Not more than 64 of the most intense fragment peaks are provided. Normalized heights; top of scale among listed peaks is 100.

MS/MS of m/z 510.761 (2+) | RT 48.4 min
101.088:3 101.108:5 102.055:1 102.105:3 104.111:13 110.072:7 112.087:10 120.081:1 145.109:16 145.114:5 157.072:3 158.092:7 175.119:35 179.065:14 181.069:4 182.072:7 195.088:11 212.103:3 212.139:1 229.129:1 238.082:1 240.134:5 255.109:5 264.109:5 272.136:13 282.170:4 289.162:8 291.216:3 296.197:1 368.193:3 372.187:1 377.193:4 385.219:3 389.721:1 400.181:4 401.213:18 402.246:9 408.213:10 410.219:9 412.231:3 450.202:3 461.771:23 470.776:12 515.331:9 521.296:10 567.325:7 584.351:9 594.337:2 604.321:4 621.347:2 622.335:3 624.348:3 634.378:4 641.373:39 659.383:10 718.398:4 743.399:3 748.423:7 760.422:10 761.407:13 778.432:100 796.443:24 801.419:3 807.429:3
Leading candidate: (+144.10)-HGS(+79.97)ILNR
Confidence: confident
PTMs: an iTRAQ 4-plex tag on the N-terminus and phosphorylation on S3
Chemical formula: C37[13C]3H70N14[15N]O14P
Calculated monoisotopic mass: 1019.5035 Da
Cleavages seen: 5 of 6
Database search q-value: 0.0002
From protein: Rho guanine nucleotide exchange factor 12 (Arhgef12, Q8R4H2)
Residues: 20-26
Species: Mus musculus
Precursor neutral mass: 1019.507 Da
Stretches of unproven order: G2-S3
Identified fragments:
101.088 3 none
101.108 5 none
102.055 1 none
102.105 3 none
104.111 13 none
110.072 7 H immonium
112.087 10 R-NH3 immonium
120.081 1 none
145.109 16 whole tag
145.114 5 none
157.072 3 none
158.092 7 y1-NH3
175.119 35 y1
179.065 14 none
181.069 4 none
182.072 7 none
195.088 11 none
212.103 3 none
212.139 1 none
229.129 1 none
238.082 1 none
240.134 5 none
255.109 5 none
264.109 5 none
272.136 13 y2-NH3
282.170 4 b1
289.162 8 y2
291.216 3 none
296.197 1 none
368.193 3 none
372.187 1 none
377.193 4 none
385.219 3 y3-NH3
389.721 1 none
400.181 4 none
401.213 18 none
402.246 9 y3
408.213 10 b3-H3PO4
410.219 9 none
412.231 3 none
450.202 3 none
461.771 23 precursor-H3PO4 2+
470.776 12 none
515.331 9 y4
521.296 10 b4-H3PO4
567.325 7 none
584.351 9 y5-H3PO4
594.337 2 none
604.321 4 none
621.347 2 none
622.335 3 none
624.348 3 none
634.378 4 b5-H3PO4
641.373 39 y6-H3PO4
659.383 10 none
718.398 4 none
743.399 3 none
748.423 7 b6-H3PO4
760.422 10 none
761.407 13 none
778.432 100 none
796.443 24 none
801.419 3 none
807.429 3 none

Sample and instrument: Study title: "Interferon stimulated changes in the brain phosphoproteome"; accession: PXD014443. The sample under study is from Mus musculus. Recorded for this sample: material: primary astrocytes; extract: singly phosphorylated peptides; fraction: 2. The digesting enzyme was trypsin. What were the spectra measured on? Q Exactive.